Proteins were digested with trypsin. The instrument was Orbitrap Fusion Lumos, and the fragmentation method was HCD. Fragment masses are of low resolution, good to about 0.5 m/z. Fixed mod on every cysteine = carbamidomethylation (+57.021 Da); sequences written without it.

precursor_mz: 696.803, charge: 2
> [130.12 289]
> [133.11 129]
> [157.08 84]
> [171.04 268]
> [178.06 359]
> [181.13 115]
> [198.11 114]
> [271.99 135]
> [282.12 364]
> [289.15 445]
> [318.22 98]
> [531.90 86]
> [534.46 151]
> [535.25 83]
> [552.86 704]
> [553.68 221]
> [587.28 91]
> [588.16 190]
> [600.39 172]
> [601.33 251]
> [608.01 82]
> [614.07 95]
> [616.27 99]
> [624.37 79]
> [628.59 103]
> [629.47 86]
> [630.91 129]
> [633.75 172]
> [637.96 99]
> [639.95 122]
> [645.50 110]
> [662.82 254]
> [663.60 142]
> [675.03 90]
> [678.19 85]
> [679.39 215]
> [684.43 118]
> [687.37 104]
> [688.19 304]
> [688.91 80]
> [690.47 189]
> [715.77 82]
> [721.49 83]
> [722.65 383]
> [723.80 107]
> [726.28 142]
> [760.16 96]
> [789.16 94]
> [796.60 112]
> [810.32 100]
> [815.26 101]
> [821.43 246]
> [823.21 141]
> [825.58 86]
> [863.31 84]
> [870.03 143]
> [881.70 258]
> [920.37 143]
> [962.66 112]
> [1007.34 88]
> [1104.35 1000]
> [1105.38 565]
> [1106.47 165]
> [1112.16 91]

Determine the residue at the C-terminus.
R, that is, arginine.

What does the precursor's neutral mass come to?
Neutral mass: 1391.591 Da; formula: (m/z − 1.00728) × 2.

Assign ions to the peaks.
282.12 is y2, 726.28 is y5, 863.31 is y6, 920.37 is y7, 1007.34 is y8, 1104.35 is y9, 552.86 is y9++, 289.15 is b2, 271.99 is b2-NH3, 133.11 is a1, 688.19 is precursor-H2O++, 1105.38 is y9 iso1

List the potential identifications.
1) CQPSGHWEEPR(+10.01) [99%]